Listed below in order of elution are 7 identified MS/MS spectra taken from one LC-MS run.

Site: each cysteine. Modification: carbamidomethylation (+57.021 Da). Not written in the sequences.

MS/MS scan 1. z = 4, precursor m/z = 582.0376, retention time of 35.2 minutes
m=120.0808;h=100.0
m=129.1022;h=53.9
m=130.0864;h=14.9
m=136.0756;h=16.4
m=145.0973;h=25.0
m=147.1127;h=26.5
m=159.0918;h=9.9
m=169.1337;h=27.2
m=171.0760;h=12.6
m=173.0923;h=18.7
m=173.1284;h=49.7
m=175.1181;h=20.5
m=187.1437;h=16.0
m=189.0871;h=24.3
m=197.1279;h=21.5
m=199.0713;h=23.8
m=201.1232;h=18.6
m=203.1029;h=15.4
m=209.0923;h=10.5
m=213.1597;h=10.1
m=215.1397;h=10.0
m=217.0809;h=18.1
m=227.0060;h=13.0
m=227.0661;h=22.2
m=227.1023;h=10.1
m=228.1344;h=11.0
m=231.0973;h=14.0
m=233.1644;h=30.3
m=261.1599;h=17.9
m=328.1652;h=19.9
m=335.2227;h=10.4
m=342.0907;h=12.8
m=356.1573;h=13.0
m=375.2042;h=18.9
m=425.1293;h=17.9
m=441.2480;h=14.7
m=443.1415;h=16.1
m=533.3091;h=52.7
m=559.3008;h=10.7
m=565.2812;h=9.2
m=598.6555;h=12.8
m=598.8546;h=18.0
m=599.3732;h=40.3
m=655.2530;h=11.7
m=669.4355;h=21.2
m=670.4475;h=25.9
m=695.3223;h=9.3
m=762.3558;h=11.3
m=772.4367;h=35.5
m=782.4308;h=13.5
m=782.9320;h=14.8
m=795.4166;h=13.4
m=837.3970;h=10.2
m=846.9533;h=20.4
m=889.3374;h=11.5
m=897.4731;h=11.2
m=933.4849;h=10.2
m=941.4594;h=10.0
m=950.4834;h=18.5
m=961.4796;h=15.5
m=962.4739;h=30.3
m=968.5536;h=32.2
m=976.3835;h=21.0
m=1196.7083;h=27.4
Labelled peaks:
| m/z | ion |
|---|---|
| 129.1022 | y1-H2O |
| 130.0864 | y1-NH3 |
| 147.1127 | y1 |
| 159.0918 | imm. W |
| 187.1437 | y3++ |
| 217.0809 | a2 |
| 227.0661 | b2-H2O |
| 342.0907 | b3-H2O |
| 443.1415 | b4-H2O |
| 598.6555 | y15+++ |
| 598.8546 | y10++ |
| 599.3732 | y5 |
| 782.4308 | y13++ |
| 782.9320 | y13++ M+1 |
| 846.9533 | y14++ |
| 897.4731 | y15++ |
| 1196.7083 | y10 |
Likeliest peptide: EDDTATEETHPVSWKPEIIK
Confidence: fairly high, 90%

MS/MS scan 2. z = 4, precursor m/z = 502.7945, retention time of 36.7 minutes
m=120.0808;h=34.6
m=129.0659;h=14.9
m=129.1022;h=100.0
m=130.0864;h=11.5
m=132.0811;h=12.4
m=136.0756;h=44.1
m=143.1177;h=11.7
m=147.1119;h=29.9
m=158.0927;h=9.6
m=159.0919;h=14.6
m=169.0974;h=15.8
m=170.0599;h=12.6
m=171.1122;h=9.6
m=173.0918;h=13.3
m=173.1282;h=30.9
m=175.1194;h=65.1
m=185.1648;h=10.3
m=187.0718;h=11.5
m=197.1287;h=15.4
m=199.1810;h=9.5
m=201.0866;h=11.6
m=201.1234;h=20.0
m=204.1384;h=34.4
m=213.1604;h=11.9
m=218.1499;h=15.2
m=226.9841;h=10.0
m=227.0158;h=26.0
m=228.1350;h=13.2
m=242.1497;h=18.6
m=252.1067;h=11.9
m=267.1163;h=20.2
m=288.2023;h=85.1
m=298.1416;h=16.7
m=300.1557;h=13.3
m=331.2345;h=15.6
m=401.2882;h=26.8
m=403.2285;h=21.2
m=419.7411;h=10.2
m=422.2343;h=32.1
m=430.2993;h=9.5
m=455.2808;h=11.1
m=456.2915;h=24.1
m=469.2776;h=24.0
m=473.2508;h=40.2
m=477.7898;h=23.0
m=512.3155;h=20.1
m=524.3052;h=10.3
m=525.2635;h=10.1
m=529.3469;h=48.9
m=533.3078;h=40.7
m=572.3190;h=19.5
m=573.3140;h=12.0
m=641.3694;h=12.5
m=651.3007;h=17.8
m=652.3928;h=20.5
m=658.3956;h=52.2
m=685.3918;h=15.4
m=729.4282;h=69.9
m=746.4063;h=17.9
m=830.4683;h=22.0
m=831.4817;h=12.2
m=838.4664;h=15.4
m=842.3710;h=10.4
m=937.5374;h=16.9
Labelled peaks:
| m/z | ion |
|---|---|
| 158.0927 | y1-NH3 |
| 175.1194 | y1 |
| 288.2023 | y2 |
| 298.1416 | internal-PAE |
| 300.1557 | internal-AEV |
| 401.2882 | y3 |
| 419.7411 | b8++ |
| 469.2776 | b9++ |
| 512.3155 | y4-NH3 |
| 524.3052 | b10-H2O++ |
| 529.3469 | y4 |
| 533.3078 | b10++ |
| 641.3694 | y5-NH3 |
| 658.3956 | y5 |
| 729.4282 | y6 |
| 830.4683 | y7 |
| 838.4664 | b8 |
| 937.5374 | b9 |
Likeliest peptide: VKNKAPAEVQITAEQLLR
Confidence: high, 98%

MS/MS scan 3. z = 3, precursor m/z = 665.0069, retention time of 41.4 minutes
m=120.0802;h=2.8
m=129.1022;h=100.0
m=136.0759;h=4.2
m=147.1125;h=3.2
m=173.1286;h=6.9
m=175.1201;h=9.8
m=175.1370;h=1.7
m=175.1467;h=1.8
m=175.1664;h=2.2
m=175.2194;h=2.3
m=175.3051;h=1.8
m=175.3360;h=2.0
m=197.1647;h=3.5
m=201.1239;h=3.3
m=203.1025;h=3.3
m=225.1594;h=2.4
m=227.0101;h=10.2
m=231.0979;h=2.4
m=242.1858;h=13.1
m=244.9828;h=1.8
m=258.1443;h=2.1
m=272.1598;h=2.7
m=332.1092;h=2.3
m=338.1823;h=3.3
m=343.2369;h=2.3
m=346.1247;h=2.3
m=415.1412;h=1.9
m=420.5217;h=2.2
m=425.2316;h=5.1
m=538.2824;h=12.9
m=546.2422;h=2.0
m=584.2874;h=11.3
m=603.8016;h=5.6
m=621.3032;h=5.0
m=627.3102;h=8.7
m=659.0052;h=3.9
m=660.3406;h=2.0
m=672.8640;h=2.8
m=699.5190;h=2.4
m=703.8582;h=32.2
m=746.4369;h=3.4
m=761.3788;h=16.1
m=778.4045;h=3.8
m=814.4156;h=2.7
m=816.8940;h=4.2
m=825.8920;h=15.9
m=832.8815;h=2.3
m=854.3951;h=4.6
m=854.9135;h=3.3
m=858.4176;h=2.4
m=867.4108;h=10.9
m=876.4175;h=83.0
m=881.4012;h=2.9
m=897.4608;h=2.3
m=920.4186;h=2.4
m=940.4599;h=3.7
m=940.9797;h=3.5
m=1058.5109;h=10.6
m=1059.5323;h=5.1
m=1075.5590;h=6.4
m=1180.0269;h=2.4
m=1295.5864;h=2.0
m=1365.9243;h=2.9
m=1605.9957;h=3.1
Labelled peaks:
| m/z | ion |
|---|---|
| 120.0802 | imm. F |
| 173.1286 | internal-SL-CO |
| 175.1201 | y1 |
| 201.1239 | internal-SL |
| 203.1025 | internal-TE-CO |
| 225.1594 | b2-NH3 |
| 231.0979 | internal-TE |
| 242.1858 | b2 |
| 332.1092 | internal-EDS |
| 343.2369 | b3 |
| 346.1247 | internal-TED |
| 425.2316 | y6++ |
| 538.2824 | y8++ |
| 603.8016 | y9++ |
| 627.3102 | y15+++ |
| 659.0052 | parent-H2O+++ |
| 660.3406 | y10++ |
| 703.8582 | y11++ |
| 761.3788 | y12++ |
| 816.8940 | y13-H2O++ |
| 825.8920 | y13++ |
| 867.4108 | y14-H2O++ |
| 876.4175 | y14++ |
| 940.4599 | y15++ |
| 1058.5109 | y8-NH3 |
| 1075.5590 | y8 |
Likeliest peptide: LKTEDSLMPEEEFLRR
Confidence: high, 99%

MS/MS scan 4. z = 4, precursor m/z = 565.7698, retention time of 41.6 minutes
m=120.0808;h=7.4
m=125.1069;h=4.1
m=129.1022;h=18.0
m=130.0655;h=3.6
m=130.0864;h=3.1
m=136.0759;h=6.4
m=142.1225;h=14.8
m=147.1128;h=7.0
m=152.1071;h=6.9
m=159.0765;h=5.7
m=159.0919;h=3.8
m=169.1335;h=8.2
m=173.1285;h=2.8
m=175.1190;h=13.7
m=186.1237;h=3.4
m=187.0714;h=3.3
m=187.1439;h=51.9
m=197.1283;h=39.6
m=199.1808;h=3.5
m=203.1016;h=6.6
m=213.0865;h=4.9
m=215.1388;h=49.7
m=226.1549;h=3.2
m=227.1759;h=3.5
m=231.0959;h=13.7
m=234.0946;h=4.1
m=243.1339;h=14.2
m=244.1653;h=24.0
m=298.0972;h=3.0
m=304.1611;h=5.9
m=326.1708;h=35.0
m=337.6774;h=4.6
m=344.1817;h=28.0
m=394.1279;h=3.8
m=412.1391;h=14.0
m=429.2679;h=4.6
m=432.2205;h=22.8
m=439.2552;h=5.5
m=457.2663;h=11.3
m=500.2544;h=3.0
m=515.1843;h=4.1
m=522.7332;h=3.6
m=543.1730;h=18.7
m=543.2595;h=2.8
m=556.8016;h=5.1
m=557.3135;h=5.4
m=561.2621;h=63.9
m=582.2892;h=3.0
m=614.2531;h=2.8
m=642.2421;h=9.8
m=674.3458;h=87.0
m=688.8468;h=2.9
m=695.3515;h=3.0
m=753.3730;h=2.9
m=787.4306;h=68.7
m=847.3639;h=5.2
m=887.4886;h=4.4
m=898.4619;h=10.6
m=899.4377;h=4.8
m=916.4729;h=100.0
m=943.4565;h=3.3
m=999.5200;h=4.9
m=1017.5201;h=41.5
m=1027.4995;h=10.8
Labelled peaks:
| m/z | ion |
|---|---|
| 129.1022 | y1-H2O |
| 130.0864 | y1-NH3 |
| 147.1128 | y1 |
| 159.0919 | imm. W |
| 226.1549 | y2-H2O |
| 244.1653 | y2 |
| 298.0972 | b2 |
| 394.1279 | b3-H2O |
| 412.1391 | b3 |
| 515.1843 | a4 |
| 543.1730 | b4 |
| 561.2621 | parent-H2O++++ |
| 582.2892 | y9++ |
| 614.2531 | a5 |
| 642.2421 | b5 |
| 688.8468 | y11++ |
| 753.3730 | y12++ |
Likeliest peptide: HCNMVLENVKEM(ox)WTEVPK
Confidence: high, 99%

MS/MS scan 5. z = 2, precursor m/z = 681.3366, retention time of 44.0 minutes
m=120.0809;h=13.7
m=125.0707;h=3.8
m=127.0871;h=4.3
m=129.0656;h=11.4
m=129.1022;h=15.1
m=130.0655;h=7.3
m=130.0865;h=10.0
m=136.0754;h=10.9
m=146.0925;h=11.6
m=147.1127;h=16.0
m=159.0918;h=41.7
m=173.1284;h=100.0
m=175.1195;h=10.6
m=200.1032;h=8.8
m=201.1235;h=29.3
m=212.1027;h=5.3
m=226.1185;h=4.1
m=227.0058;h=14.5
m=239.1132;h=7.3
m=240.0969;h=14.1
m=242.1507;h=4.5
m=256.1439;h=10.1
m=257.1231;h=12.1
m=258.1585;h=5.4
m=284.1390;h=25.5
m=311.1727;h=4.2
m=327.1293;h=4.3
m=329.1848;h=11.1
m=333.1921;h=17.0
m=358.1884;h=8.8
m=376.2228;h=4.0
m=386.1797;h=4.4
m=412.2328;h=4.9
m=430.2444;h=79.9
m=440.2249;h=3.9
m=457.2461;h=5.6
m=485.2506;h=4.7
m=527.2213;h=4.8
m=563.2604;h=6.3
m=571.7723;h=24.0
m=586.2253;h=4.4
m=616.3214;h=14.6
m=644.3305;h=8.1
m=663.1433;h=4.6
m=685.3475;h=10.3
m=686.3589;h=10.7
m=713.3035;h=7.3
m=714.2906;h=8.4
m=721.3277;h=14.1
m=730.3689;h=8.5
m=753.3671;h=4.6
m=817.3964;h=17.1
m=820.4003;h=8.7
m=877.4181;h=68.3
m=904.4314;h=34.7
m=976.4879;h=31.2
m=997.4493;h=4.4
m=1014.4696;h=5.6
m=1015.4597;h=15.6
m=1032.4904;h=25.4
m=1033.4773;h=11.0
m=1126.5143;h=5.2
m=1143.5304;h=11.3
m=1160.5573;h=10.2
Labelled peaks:
| m/z | ion |
|---|---|
| 129.0656 | b2 |
| 159.0918 | imm. W |
| 175.1195 | y1 |
| 200.1032 | b3 |
| 358.1884 | a4 |
| 386.1797 | b4 |
| 485.2506 | b5 |
| 721.3277 | y6 |
| 820.4003 | y7 |
| 877.4181 | y8 |
| 976.4879 | y9 |
Likeliest peptide: GAAWVGVCELSGR
Confidence: high, 99%

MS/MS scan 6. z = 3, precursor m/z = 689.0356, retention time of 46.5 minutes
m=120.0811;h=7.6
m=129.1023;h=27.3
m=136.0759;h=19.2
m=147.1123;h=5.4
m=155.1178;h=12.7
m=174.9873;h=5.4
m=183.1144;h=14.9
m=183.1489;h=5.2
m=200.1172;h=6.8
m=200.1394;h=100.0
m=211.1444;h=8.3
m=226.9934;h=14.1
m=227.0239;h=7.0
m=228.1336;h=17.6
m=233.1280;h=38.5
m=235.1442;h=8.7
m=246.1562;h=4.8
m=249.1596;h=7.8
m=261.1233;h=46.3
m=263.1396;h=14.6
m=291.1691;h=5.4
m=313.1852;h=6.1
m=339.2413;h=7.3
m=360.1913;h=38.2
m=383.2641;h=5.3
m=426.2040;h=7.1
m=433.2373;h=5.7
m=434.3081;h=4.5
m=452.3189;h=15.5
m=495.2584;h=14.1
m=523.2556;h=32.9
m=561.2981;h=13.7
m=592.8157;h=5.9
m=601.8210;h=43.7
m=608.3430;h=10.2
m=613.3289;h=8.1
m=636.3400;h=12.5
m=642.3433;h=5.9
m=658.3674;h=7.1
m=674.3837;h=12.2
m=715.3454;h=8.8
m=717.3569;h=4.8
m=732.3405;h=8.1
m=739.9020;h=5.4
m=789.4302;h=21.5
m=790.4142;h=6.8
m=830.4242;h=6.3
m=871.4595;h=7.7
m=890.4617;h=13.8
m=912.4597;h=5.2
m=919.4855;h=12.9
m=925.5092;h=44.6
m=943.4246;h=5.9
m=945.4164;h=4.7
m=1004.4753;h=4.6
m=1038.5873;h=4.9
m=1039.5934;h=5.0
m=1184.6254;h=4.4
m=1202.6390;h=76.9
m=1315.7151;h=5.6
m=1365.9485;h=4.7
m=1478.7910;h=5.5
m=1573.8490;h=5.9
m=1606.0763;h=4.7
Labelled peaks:
| m/z | ion |
|---|---|
| 129.1023 | y1-H2O |
| 136.0759 | imm. Y |
| 147.1123 | y1 |
| 183.1489 | internal-LP-CO |
| 200.1394 | a2 |
| 211.1444 | internal-LP |
| 228.1336 | b2 |
| 233.1280 | internal-PY-CO |
| 235.1442 | internal-YV-CO |
| 261.1233 | internal-PY |
| 263.1396 | internal-YV |
| 291.1691 | y3 |
| 313.1852 | internal-PSK |
| 360.1913 | internal-PYV |
| 426.2040 | internal-YVY |
| 433.2373 | y5 |
| 523.2556 | internal-PYVY |
| 561.2981 | y7 |
| 592.8157 | y13-H2O++ |
| 601.8210 | y13++ |
| 613.3289 | y18+++ |
| 636.3400 | internal-PYVYI |
| 642.3433 | internal-PSKTDL |
| 658.3674 | y14++ |
| 674.3837 | y8 |
| 739.9020 | y15++ |
| 789.4302 | y16++ |
| 890.4617 | y10 |
| 919.4855 | y18++ |
| 1184.6254 | y13-H2O |
| 1202.6390 | y13 |
| 1315.7151 | y14 |
| 1478.7910 | y15 |
Likeliest peptide: NLPYVYIPSKTDLGAAAGSK
Confidence: high, 99%

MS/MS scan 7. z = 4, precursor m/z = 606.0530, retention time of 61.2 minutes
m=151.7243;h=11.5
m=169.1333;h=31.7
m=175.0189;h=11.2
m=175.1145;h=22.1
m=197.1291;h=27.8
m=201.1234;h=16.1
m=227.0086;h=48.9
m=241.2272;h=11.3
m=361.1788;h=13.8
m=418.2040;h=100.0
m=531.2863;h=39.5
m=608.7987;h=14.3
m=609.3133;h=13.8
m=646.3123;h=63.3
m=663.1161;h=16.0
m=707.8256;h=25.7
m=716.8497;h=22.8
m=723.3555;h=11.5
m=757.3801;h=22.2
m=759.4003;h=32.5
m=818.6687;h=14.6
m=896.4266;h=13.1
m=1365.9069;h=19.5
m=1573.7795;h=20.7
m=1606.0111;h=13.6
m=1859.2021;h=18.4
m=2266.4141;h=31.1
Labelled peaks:
| m/z | ion |
|---|---|
| 169.1333 | a2 |
| 197.1291 | b2 |
| 361.1788 | y3 |
| 418.2040 | y4 |
| 531.2863 | y5 |
| 646.3123 | y6 |
| 757.3801 | b14-H2O++ |
| 759.4003 | y7 |
Likeliest peptide: VPPVLQVLHCGDESMLDIGGER
Confidence: fairly high, 90%

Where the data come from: In terms of species, the sample is from Homo sapiens. Protease used: trypsin. The measurements used Orbitrap Exploris 480 as the mass spectrometer and HCD for fragmentation.